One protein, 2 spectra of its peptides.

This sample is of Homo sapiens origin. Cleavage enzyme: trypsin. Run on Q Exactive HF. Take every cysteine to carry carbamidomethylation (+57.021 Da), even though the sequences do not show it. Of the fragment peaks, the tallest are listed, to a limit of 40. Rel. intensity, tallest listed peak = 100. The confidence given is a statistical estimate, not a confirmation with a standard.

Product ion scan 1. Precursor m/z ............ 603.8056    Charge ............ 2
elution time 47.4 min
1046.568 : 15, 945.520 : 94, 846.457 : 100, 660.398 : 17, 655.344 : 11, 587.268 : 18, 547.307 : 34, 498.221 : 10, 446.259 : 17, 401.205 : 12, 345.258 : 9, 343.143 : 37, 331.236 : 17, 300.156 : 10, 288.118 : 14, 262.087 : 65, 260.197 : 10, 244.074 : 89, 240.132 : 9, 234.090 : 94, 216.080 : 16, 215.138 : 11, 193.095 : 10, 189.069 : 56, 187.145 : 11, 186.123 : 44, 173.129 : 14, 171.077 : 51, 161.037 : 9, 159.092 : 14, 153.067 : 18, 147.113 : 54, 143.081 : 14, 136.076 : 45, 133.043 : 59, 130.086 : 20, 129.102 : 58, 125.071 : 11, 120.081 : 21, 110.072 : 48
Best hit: CTVGEITDALK (0.99)
Identified fragments: 846.46 = y8; 234.09 = a2; 945.52 = y9; 244.07 = b2-H2O; 262.09 = b2; 133.04 = a1; 129.10 = y1-H2O; 147.11 = y1; 343.14 = b3-H2O; 547.31 = y5; 130.09 = y1-NH3; 331.24 = y3; 446.26 = y4; 660.40 = y6; 1046.57 = y10; 288.12 = internal-TDA; 401.21 = internal-GEIT; 215.14 = internal-IT; 187.15 = internal-IT-CO; 300.16 = internal-GEI; 260.20 = y2

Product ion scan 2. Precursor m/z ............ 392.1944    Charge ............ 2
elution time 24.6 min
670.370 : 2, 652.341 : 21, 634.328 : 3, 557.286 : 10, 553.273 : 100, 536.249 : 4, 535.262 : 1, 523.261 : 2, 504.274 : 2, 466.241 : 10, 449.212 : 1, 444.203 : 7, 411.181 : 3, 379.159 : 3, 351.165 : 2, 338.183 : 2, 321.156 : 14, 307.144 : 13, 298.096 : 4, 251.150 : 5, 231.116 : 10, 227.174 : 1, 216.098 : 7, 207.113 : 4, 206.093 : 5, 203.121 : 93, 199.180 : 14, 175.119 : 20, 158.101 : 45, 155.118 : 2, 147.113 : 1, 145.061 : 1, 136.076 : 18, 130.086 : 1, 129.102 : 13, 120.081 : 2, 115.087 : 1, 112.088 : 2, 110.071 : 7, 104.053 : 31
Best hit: MVSGAYR (0.99)
Identified fragments: 553.27 = y5; 203.12 = a2; 104.05 = immonium M; 652.34 = y6; 175.12 = y1; 136.08 = immonium Y; 321.16 = y2-NH3; 466.24 = y4; 231.12 = b2; 216.10 = internal-SGA; 536.25 = y5-NH3; 634.33 = y6-H2O; 379.16 = internal-SGAY; 338.18 = y2; 112.09 = immonium R-NH3; 145.06 = internal-SG; 449.21 = y4-NH3; 535.26 = y5-H2O

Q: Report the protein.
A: Methylmalonyl-CoA mutase, mitochondrial (MMUT, P22033).

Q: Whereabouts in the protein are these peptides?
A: CTVGEITDALK (560-570), MVSGAYR (582-588).

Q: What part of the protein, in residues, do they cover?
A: In residues: 18 of 750, or 2%.